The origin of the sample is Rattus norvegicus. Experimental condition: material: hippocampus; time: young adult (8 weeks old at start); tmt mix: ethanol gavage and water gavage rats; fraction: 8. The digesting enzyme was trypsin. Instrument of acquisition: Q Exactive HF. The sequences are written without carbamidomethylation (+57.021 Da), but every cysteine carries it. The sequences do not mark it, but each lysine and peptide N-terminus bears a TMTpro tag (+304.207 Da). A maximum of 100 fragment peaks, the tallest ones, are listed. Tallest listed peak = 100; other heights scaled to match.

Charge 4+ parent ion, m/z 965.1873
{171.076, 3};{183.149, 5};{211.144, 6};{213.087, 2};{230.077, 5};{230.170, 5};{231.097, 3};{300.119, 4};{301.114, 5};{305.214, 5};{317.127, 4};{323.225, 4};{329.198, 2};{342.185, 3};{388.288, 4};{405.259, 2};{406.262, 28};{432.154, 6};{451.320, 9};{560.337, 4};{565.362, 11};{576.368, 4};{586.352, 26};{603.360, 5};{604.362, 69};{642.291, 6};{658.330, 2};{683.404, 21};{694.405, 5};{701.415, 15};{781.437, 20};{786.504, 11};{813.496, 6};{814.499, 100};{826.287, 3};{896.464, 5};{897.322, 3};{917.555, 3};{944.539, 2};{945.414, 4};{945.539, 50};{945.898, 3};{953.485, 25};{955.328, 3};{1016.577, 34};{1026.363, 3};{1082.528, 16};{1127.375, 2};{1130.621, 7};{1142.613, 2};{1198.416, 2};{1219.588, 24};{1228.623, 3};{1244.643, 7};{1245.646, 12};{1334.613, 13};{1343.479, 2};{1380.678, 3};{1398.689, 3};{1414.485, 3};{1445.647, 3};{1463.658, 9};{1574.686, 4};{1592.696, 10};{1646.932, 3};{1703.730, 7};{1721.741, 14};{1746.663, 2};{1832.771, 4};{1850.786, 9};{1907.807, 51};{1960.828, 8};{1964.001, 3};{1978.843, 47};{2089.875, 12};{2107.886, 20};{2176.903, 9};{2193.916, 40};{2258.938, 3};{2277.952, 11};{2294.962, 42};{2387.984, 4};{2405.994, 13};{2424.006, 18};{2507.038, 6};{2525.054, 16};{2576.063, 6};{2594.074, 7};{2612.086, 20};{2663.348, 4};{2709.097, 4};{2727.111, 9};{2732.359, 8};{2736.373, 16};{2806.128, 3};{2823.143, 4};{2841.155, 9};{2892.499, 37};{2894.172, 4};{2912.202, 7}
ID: TPTPLMANDSTETSEAGEEEEDHEGDSENK
Probability: 99%
Mods: only the fixed ones
Precursor mass error: -0.0 ppm
Matched intensity: 68%
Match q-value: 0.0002
From protein: Vesicle amine transport 1-like (Vat1l, M0R3N4)
Position in protein: 381-410
Precursor neutral mass: 3856.720 Da
Annotated peaks: 183.15 is internal-PL-CO, 211.14 is internal-PL, 213.09 is internal-TE-H2O, 230.08 is internal-ND, 231.10 is internal-TE, 301.11 is internal-AND, 305.21 is whole tag, 317.13 is internal-MAN, 342.19 is internal-PLM, 406.26 is b1, 432.15 is internal-MAND, 451.32 is y1, 565.36 is y2, 576.37 is a3, 586.35 is b3-H2O, 604.36 is b3, 642.29 is internal-PLMAND, 683.40 is b4-H2O, 694.41 is y3, 701.42 is b4, 781.44 is y4, 786.50 is a5, 814.50 is b5, 896.46 is y5, 945.54 is b6, 945.90 is y14-NH3^2+, 953.49 is y6, 1016.58 is b7, 1082.53 is y7, 1130.62 is b8, 1219.59 is y8, 1228.62 is b9-NH3, 1245.65 is b9, 1334.61 is y9, 1445.65 is y10-H2O, 1463.66 is y10, 1574.69 is y11-H2O, 1592.70 is y11, 1703.73 is y12-H2O, 1721.74 is y12, 1832.77 is y13-H2O, 1850.79 is y13, 1907.81 is y14, 1960.83 is y15-H2O, 1978.84 is y15, 2089.88 is y16-H2O, 2107.89 is y16, 2176.90 is y17-H2O, 2277.95 is y18-H2O